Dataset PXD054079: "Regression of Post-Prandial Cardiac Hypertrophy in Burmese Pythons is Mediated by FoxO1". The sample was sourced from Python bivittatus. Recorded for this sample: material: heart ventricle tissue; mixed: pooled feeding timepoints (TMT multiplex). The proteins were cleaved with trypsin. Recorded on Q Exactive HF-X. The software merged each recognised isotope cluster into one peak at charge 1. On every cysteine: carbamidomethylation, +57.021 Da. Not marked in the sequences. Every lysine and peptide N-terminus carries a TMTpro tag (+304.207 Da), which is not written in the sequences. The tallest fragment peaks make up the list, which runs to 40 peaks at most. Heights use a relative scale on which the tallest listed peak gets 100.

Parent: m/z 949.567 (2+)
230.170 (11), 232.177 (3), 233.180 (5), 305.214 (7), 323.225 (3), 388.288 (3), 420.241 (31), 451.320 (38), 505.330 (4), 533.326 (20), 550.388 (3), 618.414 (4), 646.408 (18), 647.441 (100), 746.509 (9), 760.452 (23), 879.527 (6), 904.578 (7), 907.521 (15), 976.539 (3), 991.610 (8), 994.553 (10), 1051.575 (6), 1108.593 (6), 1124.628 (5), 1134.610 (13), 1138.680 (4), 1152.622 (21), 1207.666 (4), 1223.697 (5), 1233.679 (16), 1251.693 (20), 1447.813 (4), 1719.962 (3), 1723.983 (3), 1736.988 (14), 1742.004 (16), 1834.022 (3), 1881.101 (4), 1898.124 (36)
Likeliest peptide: DLLNFSGTVPVK [very strong]
Elemental formula: C75[13C]14H146N16[15N]4O24
Backbone bonds with an ion: 11 of 11
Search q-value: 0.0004
Protein match: Ubiquitin-conjugating enzyme E2 variant 3 isoform X1 (UEVLD, A0A9F5N183)
Position in protein: 59-70
Protein's organism: Python bivittatus
Measured neutral mass: 1897.119 Da
Residues the ladder does not order: none
Marked peaks:
tag ion 305.21
b1 420.24
y1 451.32
a2 505.33
b2 533.33
y2 550.39
a3 618.41
b3 646.41
y3 647.44
y4 746.51
b4 760.45
a5 879.53
y6 904.58
b5 907.52
b6-H2O 976.54
y7 991.61
b6 994.55
b7 1051.58
a8 1124.63
b8-H2O 1134.61
y8 1138.68
b8 1152.62
a9 1223.70
b9-H2O 1233.68
b9 1251.69
b11 1447.81
parent 1898.12